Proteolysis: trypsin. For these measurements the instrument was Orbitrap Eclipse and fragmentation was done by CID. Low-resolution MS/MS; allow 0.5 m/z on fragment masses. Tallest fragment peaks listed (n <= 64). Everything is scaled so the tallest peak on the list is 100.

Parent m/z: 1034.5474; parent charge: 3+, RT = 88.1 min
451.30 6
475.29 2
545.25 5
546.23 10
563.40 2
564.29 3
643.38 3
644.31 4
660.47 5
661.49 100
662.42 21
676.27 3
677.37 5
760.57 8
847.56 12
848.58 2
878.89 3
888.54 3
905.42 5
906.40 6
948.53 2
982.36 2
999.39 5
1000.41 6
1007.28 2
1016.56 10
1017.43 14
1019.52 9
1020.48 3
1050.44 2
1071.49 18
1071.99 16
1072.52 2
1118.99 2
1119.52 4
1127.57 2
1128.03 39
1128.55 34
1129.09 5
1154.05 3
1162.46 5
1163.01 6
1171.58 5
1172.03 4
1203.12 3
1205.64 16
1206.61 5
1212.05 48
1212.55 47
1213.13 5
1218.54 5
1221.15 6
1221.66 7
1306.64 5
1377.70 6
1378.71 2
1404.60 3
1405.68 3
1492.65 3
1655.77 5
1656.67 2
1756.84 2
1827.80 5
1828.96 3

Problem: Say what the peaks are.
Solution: 451.30 = y1 +K(tmtpro), 564.29 = y2 +L, 661.49 = y3 +P, 760.57 = y4 +V, 847.56 = y5 +S, 948.53 = b6, 1019.52 = b7 +A, 1205.64 = b8 +W, 1306.64 = b9 +T, 1377.70 = b10 +A, 1492.65 = b11 +D, 1655.77 = b12 +Y, 1756.84 = b13 +T, 878.89 = b13++, 1827.80 = b14 +A, 1071.49 = b17++ +GQE, 1171.58 = b19++ +IS, 1221.15 = b20++ +V, 643.38 = y3-H2O, 905.42 = b14-H2O++, 1212.05 = b20-H2O++, 1128.03 = b18++ or y18++, 662.42 = y3 isotope, 848.58 = y5 isotope, 1020.48 = b7 isotope, 1206.61 = b8 isotope, 1378.71 = b10 isotope, 1656.67 = b12 isotope, 1828.96 = b14 isotope

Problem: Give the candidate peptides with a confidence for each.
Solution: (tmtpro)-VENAETAWTADYTAGQEISVPLK(tmtpro) (confidence 99%)

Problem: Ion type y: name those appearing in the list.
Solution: y1, y2, y3, y4 and y5.

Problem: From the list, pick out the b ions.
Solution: b6, b7, b8, b9, b10, b11, b12, b13, b14, b17, b19 and b20.